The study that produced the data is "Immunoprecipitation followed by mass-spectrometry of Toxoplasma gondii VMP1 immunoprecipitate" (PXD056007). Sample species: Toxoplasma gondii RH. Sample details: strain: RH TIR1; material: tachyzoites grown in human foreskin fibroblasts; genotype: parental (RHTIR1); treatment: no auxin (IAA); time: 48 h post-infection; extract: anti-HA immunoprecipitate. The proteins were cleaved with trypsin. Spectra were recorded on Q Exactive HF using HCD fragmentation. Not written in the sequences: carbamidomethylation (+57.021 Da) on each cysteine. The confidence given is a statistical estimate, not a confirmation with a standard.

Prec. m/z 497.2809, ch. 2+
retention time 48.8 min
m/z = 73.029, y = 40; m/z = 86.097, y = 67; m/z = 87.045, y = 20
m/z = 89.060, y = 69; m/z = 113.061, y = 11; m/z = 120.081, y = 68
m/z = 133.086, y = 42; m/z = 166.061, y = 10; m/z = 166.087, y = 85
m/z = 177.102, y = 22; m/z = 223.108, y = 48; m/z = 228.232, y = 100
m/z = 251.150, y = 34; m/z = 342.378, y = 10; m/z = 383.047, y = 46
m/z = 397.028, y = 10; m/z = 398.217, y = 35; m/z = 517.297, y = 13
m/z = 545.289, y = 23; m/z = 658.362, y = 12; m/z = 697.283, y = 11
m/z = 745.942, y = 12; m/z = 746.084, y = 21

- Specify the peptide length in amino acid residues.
  Residue count: 8.

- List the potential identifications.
  1) LHFFLIGF - 0.99

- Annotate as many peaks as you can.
  y1 at 166.087, y2 at 223.108, b2 at 251.150, b3 at 398.217, b4 at 545.289, b5 at 658.362, imm L/I at 86.097, imm F at 120.081

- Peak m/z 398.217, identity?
  The peak at m/z 398.217 is assigned to b3, which represents the first 3 residues (LHF), charge 1+.